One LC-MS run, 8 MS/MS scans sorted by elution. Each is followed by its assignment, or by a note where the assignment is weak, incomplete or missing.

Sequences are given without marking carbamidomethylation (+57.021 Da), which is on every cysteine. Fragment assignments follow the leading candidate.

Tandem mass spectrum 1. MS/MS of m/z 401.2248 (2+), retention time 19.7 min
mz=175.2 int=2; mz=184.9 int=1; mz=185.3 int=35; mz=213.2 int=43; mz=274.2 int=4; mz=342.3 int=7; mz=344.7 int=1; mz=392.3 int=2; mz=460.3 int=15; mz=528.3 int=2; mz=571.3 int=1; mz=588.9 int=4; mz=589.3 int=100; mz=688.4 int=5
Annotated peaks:
- y1, 175.2
- a2, 185.3
- b2, 213.2
- y2, 274.2
- b3, 342.3
- p-H2O++, 392.3
- y4, 460.3
- b5, 528.3
- y5-H2O, 571.3
- y5, 589.3
- y6, 688.4
Proposed sequence: IVEGEVR, 85%
Intensity explained: 97%

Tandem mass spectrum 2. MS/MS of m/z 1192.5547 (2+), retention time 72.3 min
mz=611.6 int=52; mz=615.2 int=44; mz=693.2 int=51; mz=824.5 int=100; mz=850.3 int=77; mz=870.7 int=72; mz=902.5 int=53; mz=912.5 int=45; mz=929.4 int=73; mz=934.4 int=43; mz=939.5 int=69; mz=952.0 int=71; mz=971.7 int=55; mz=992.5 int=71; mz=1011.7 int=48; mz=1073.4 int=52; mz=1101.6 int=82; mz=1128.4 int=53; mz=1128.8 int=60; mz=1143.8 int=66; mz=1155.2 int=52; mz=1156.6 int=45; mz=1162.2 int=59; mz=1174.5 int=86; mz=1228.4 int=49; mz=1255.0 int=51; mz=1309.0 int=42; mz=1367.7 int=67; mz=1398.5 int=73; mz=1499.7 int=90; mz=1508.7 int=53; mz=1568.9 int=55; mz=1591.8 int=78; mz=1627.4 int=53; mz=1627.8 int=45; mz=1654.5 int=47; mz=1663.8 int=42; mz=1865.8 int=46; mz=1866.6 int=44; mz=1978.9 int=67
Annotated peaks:
- y7, 824.5
- y8, 939.5
- y12, 1398.5
- y13, 1499.7
- y14, 1627.8
- y16, 1865.8
- y16 13C, 1866.6
- y17, 1978.9
Proposed sequence: SFAVLTHQTNESEDTQSSFVR selected as M+1, 90%
Intensity explained: 22%
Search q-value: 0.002
Organism: Prymnesium parvum

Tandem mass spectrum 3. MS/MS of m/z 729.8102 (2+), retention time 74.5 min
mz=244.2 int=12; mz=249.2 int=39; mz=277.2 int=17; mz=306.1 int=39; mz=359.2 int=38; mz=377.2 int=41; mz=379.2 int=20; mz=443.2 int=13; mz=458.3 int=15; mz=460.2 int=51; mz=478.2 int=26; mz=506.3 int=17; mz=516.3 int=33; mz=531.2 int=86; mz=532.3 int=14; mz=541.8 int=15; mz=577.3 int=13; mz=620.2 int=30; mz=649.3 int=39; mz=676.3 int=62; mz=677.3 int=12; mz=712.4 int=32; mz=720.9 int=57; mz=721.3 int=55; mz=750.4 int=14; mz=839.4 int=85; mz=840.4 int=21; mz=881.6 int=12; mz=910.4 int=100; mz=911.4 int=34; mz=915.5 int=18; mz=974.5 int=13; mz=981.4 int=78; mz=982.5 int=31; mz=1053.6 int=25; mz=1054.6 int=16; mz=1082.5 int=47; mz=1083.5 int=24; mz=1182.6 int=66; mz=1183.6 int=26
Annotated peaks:
- b2, 306.1
- b3-H2O, 359.2
- b3, 377.2
- y3, 379.2
- b4-H2O, 460.2
- b4, 478.2
- y4, 516.3
- b5-H2O, 531.2
- y9++, 541.8
- y10++, 577.3
- b6, 620.2
- y5, 676.3
- y5 13C, 677.3
- p-H2O++, 720.9
- y6, 839.4
- y6 13C, 840.4
- y7, 910.4
- y7 13C, 911.4
- y8, 981.4
- y8 13C, 982.5
- y9, 1082.5
- y9 13C, 1083.5
Proposed sequence: (+27.99)-YNATAAYCHFGR, 85%
Intensity explained: 68%
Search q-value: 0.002
Organism: Prymnesium parvum

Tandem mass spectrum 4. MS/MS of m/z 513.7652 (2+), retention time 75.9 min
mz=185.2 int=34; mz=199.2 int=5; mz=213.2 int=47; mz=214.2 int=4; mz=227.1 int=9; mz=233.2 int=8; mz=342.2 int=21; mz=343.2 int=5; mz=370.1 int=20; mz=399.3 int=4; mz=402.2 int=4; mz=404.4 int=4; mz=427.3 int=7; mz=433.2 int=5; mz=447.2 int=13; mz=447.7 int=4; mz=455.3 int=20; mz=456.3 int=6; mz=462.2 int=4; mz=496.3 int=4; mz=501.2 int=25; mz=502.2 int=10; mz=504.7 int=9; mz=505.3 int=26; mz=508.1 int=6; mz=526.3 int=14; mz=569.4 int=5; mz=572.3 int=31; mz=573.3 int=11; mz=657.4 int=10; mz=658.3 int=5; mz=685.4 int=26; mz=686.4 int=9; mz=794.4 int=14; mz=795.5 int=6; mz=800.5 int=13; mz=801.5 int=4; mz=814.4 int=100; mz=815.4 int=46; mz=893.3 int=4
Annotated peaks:
- a2, 185.2
- b2, 213.2
- y2, 233.2
- b3, 342.2
- y3, 370.1
- a4, 427.3
- b8++, 447.2
- b4, 455.3
- b4 13C, 456.3
- y4, 501.2
- y4 13C, 502.2
- p-H2O++, 504.7
- b5, 526.3
- y5, 572.3
- y5 13C, 573.3
- b6, 657.4
- b6 13C, 658.3
- y6, 685.4
- y6 13C, 686.4
- b7, 794.4
- b7 13C, 795.5
- y7, 814.4
- y7 13C, 815.4
Proposed sequence: LVELAMHVD, 99%
Intensity explained: 81%
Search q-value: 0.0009
Organism: Prymnesium parvum

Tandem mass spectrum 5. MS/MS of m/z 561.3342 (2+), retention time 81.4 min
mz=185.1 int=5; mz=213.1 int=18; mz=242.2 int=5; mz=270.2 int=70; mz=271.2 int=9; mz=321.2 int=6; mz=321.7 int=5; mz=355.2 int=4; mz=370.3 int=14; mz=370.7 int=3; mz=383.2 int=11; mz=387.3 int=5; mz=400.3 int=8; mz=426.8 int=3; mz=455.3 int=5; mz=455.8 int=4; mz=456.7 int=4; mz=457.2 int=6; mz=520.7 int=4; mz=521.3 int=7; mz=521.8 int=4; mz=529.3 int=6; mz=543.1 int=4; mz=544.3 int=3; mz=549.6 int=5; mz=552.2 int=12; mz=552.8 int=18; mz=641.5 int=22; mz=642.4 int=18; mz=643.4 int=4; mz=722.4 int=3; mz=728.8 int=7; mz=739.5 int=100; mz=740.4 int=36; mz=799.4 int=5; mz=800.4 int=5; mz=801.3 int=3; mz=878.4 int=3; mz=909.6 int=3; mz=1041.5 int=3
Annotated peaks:
- a2, 185.1
- b2, 213.1
- a3, 242.2
- b3, 270.2
- y5++, 321.7
- a4, 355.2
- y6++, 370.3
- b4, 383.2
- y3, 400.3
- y7++, 426.8
- y8++, 455.3
- y4, 529.3
- p-H2O++, 552.2
- y5, 642.4
- y5 13C, 643.4
- b7, 722.4
- y6, 739.5
- y6 13C, 740.4
- b8, 878.4
- y8, 909.6
Proposed sequence: (+27.99)-ALGLPLERPK, 85%
Intensity explained: 72%
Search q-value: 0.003
Organism: Prymnesium parvum

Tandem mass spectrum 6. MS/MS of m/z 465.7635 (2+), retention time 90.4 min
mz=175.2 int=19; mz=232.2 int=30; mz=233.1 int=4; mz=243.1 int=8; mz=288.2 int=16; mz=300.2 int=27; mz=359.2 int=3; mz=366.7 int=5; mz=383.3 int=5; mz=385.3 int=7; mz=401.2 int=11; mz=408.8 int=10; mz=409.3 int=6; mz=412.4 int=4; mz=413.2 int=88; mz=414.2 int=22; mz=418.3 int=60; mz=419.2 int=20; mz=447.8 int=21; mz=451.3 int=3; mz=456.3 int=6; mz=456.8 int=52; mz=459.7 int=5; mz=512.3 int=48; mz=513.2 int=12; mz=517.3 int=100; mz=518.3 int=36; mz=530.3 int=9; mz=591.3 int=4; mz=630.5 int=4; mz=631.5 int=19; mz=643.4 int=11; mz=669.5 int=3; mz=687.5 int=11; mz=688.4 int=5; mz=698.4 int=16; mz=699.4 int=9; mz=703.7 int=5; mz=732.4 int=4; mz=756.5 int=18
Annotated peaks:
- y1, 175.2
- y2, 288.2
- b3, 300.2
- y3-H2O, 383.3
- y3 or a4, 401.2
- p-H2O++, 456.8
- b5-H2O, 512.3
- b5-H2O 13C, 513.2
- b5, 530.3
- y5, 631.5
- b6, 643.4
- b7, 756.5
Proposed sequence: AEVETLLR, 45% or (+27.99)-GLTTELIR, 15%

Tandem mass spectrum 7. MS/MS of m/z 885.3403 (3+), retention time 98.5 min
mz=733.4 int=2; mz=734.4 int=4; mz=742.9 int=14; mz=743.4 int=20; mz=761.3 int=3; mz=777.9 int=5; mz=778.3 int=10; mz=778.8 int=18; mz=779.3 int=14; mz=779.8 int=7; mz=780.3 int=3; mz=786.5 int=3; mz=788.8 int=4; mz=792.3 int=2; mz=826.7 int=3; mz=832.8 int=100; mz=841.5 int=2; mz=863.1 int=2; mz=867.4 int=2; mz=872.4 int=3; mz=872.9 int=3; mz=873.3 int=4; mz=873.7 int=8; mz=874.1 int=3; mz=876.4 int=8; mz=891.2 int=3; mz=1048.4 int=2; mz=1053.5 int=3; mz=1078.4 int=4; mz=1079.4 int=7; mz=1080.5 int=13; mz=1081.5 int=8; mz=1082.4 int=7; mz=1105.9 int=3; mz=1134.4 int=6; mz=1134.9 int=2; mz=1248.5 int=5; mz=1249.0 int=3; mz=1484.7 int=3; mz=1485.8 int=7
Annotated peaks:
- b8-H2O, 743.4
- b8, 761.3
- y13++, 788.8
- b9-H2O, 872.4
- y18++, 1048.4
- y9, 1053.5
- b11, 1078.4
- y19++, 1105.9
- y20++, 1134.4
- y22++, 1248.5
Proposed sequence: ASPMGDMAEGMPDCEGPTMYDLEK, carrying a sodium ion in place of a proton (+21.982 Da) at an undetermined site, 40%

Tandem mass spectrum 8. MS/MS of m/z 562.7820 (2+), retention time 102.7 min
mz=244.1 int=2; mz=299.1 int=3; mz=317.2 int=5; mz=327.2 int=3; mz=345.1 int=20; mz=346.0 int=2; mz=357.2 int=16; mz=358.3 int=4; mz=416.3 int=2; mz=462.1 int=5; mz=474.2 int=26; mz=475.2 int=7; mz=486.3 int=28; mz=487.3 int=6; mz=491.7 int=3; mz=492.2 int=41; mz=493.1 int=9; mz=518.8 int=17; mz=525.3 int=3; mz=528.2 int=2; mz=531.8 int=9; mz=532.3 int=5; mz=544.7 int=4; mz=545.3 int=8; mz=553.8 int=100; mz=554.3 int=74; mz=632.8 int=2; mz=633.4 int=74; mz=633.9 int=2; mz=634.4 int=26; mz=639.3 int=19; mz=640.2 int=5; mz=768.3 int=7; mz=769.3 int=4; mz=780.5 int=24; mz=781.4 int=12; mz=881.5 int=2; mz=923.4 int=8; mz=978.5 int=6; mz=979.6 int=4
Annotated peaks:
- b2, 244.1
- b3-H2O, 327.2
- b3, 345.1
- y3, 357.2
- y3 13C, 358.3
- b4-H2O, 474.2
- y4, 486.3
- y4 13C, 487.3
- b4, 492.2
- b4 13C, 493.1
- p-H2O++, 553.8
- y5, 633.4
- b5, 639.3
- b5 13C, 640.2
- b6, 768.3
- b6 13C, 769.3
- y6, 780.5
- y6 13C, 781.4
- y7, 881.5
Proposed sequence: (+27.99)-TNTFFEPLK, 90%
Intensity explained: 67%
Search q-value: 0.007
Organism: Prymnesium parvum

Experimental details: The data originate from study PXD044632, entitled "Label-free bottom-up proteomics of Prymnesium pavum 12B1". The biological material was derived from Prymnesium parvum. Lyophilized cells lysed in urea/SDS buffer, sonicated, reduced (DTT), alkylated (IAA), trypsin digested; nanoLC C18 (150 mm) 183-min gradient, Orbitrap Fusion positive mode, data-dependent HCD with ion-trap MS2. The sample: strain: 12B1; material: lyophilized cell pellet; extract: tryptic peptides (urea/SDS lysate). Digest: trypsin. The spectra come from Orbitrap Fusion, and fragmentation was by CID. Expect fragment mass errors of up to 0.5 m/z.